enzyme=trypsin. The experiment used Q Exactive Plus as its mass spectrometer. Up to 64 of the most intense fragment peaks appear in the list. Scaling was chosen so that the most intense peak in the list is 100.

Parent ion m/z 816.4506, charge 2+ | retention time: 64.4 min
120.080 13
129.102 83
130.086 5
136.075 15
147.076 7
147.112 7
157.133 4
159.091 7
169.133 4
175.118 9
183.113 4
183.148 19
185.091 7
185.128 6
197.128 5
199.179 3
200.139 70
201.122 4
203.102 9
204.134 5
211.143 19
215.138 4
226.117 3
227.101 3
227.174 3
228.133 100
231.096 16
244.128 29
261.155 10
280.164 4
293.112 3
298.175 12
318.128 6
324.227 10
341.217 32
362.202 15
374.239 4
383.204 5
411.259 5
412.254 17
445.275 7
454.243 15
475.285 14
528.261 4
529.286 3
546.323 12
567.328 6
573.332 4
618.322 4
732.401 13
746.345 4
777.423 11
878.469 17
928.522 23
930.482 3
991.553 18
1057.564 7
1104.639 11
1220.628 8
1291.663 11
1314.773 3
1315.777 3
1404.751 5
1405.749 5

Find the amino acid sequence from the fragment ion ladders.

The precursor ion (m/z 816.4506, charge 2+) has a neutral mass of 1630.887 Da.

Start at 19.018 (water plus a proton) and follow the y series from the C-terminus:
y1 147.112: +128.094 = K
y2 261.155: +114.043 = N
y3 374.239: +113.084 = L/I
y4 445.275: +71.036 = A
y5 573.332: +128.057 = Q
y7 777.423: +204.091 = a gap that could be F + G
y8 878.469: +101.046 = T
y9 991.553: +113.084 = L/I
y10 1104.639: +113.086 = L/I
y12 1314.773: +210.134 = a gap that could be L/I + P
Taking the last y ion from MH+ leaves 317.12 = a gap that could be M + W

Take a proton (1.007) as the start and read the b series from the N-terminus:
b2 231.096: +230.089 = a gap that could be E + T
b3 318.128: +87.032 = S
b5 528.261: +210.133 = a gap that could be L/I + P

Reading, N- to C-terminus: [230.089 Da]S[210.133 Da]LLT[204.091 Da]QALNK (unresolved stretches are given as masses). I and L are not distinguished.

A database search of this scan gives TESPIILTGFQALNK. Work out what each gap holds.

230.089 = TE (calculated 230.090)
210.133 = PI (calculated 210.137)
204.091 = GF (calculated 204.090)
Total: 1630.893 Da calculated, 1630.887 Da from the precursor.

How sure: almost certain
Fragment matches:
129.102 → y1-H2O
244.128 → y2-NH3
991.553 → y9
878.469 → y8
231.096 → b2
120.080 → F immonium
298.175 → internal-SPI
1104.639 → y10
777.423 → y7
324.227 → internal-PII
261.155 → y2
203.102 → a2
147.112 → y1
445.275 → y4
318.128 → b3
130.086 → y1-NH3
411.259 → internal-SPII
280.164 → internal-SPI-H2O
374.239 → y3
528.261 → b5
573.332 → y5
1315.777 → y12 isotope
1314.773 → y12